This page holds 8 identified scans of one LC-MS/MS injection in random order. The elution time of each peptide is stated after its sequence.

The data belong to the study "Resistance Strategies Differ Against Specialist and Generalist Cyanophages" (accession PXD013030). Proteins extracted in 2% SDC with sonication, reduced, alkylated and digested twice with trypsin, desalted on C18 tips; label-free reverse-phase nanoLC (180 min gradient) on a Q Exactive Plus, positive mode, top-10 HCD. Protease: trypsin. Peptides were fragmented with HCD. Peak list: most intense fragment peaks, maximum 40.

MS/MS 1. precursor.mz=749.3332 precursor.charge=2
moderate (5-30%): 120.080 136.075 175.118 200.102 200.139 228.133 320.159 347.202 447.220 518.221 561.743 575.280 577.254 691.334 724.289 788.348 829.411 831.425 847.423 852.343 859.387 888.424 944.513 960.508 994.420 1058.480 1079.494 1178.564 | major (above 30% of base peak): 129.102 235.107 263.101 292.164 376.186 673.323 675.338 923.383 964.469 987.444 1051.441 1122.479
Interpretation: DFLAGAAQM[Oxidation]DDATR
Match confidence: 0.99
Fragment annotation: 120.080 = Imm-F, 175.118 = y1+, 200.102 = int(AQ), 235.107 = a2+, 263.101 = b2+, 347.202 = y3+, 376.186 = b3+, 447.220 = b4+, 561.743 = y11++, 575.280 = b6+, 577.254 = y5+, 724.289 = y6+, 788.348 = y7-CH4SO+, 852.343 = y7+, 859.387 = y8-CH4SO+, 923.383 = y8+, 987.444 = y10-CH4SO+, 994.420 = y9+, 1051.441 = y10+, 1058.480 = y11-CH4SO+, 1122.479 = y11+
Recorded at 123.2 min

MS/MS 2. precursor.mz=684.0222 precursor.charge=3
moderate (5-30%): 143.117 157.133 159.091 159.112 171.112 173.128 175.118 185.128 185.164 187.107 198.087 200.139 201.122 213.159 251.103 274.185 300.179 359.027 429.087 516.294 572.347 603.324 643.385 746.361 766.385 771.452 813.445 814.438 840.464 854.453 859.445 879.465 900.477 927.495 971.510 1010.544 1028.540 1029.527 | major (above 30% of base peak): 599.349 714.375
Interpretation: VLFDGVDLYGASVDPVEVR
Match confidence: 0.99
Fragment annotation: 159.112 = int(SV-CO), 175.118 = y1+, 185.164 = a2+, 187.107 = int(SV), 213.159 = b2+, 274.185 = y2+, 300.179 = y5++, 599.349 = y5+, 714.375 = y6+, 746.361 = b7+, 813.445 = y7+, 859.445 = b8+, 900.477 = y8+, 971.510 = y9+, 1028.540 = y10+
Recorded at 211.1 min

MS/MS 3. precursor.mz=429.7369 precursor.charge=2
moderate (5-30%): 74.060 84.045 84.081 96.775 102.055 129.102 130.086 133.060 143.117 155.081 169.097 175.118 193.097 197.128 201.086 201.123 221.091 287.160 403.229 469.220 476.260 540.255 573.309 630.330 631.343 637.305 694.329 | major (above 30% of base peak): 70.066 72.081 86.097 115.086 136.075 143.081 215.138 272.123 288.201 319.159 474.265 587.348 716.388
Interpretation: AAEIADIR
Match confidence: 0.99
Fragment annotation: 84.045 = Imm-E-H2O, 86.097 = Imm-L/I, 102.055 = Imm-E, 115.086 = a2+, 143.081 = b2+, 175.118 = y1+, 201.086 = int(AE), 272.123 = b3+, 288.201 = y2+, 403.229 = y3+, 474.265 = y4+, 587.348 = y5+, 716.388 = y6+
Recorded at 93.0 min

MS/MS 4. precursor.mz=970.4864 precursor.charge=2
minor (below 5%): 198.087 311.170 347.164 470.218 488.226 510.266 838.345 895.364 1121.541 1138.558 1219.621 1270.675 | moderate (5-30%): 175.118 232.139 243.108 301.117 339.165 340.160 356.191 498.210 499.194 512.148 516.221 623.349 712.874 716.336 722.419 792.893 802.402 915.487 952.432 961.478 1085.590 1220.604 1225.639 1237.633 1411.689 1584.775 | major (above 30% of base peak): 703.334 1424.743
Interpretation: QNLC[Carbamidomethyl]PGGQGLLVPSTADGR
Match confidence: 0.99
Fragment annotation: 175.118 = y1+, 232.139 = y2+, 243.108 = b2+, 339.165 = b3-NH3+, 340.160 = int(PGGQ), 347.164 = y3+, 356.191 = b3+, 488.226 = a4+, 498.210 = b4-H2O+, 499.194 = b4-NH3+, 510.266 = int(PGGQGL), 516.221 = b4+, 703.334 = y7+, 712.874 = y15++, 792.893 = y16++, 802.402 = y8+, 838.345 = b8-NH3+, 895.364 = b9-NH3+, 915.487 = y9+, 961.478 = prec-H2O++, 1085.590 = y11+, 1121.541 = b11-NH3+, 1138.558 = b11+, 1219.621 = b12-H2O+, 1220.604 = b12-NH3+, 1237.633 = b12+, 1270.675 = y13+, 1424.743 = y15+, 1584.775 = y16+
Recorded at 145.0 min

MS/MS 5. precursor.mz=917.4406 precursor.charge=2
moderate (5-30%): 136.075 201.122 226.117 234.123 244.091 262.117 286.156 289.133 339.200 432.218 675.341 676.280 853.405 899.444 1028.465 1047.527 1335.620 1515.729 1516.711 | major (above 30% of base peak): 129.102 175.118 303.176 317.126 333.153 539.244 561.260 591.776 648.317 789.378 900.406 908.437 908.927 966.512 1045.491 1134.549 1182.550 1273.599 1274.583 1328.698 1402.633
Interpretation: [Gln->pyro-Glu]-QALQDLHQQLDEEQR
Match confidence: 0.99
Fragment annotation: 175.118 = y1+, 244.091 = int(QD), 303.176 = y2+, 432.218 = y3+, 539.244 = b5+, 561.260 = y4+, 591.776 = y9++, 648.317 = y10++, 676.280 = y5+, 789.378 = b7+, 853.405 = y14-NH3++, 899.444 = b8-H2O+, 900.406 = b8-NH3+, 908.437 = prec-H2O++, 908.927 = prec-NH3++, 1028.465 = b9-NH3+, 1045.491 = b9+, 1182.550 = y9+, 1273.599 = b11+
Recorded at 155.4 min

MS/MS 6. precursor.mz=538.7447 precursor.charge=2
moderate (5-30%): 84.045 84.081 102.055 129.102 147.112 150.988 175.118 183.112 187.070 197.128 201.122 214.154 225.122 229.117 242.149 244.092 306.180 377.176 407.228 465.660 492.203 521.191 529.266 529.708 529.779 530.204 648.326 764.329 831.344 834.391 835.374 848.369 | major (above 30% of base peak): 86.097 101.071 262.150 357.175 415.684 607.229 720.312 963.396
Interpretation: LDQLDDDSR
Match confidence: 0.99
Fragment annotation: 84.045 = Imm-Q-NH3, 86.097 = Imm-L/I, 101.071 = Imm-Q, 175.118 = y1+, 201.122 = a2+, 214.154 = int(QL-CO), 229.117 = b2+, 242.149 = int(QL), 244.092 = int(DQ), 262.150 = y2+, 357.175 = b3+, 377.176 = y3+, 415.684 = y7-H2O++, 492.203 = y4+, 607.229 = y5+, 720.312 = y6+, 831.344 = y7-NH3+, 848.369 = y7+, 963.396 = y8+
Recorded at 73.1 min

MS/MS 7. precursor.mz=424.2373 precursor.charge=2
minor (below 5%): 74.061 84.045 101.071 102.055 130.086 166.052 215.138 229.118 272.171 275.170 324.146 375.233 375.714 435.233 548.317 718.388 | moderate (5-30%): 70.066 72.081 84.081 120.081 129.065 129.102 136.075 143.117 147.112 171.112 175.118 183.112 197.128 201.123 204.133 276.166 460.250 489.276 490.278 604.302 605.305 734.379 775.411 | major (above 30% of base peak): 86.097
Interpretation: IGELYPR
Match confidence: 0.99
Fragment annotation: 70.066 = Imm-P, 84.045 = Imm-E-H2O, 86.097 = Imm-L/I, 102.055 = Imm-E, 136.075 = Imm-Y, 143.117 = a2+, 171.112 = b2+, 175.118 = y1+, 272.171 = y2+, 435.233 = y3+, 548.317 = y4+, 734.379 = y6+
Recorded at 102.6 min

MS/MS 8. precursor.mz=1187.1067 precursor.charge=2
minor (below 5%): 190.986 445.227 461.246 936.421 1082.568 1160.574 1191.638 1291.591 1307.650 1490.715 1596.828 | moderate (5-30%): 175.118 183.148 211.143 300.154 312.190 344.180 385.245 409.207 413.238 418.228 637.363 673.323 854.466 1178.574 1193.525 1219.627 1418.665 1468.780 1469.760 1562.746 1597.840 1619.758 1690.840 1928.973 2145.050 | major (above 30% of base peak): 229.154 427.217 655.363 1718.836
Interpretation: LADLIEQAVEHPDMGVPLTDPI
Match confidence: 0.99
Fragment annotation: 211.143 = y2-H2O+, 229.154 = y2+, 300.154 = b3+, 312.190 = int(PLT), 344.180 = y3+, 385.245 = a4+, 413.238 = b4+, 427.217 = y4-H2O+, 445.227 = y4+, 655.363 = b6+, 854.466 = b8+, 1082.568 = b10+, 1191.638 = a11+, 1219.627 = b11+, 1562.746 = b14+, 1619.758 = b15+, 1690.840 = a16+, 1718.836 = b16+, 1928.973 = b18+, 2145.050 = b20+
Recorded at 228.2 min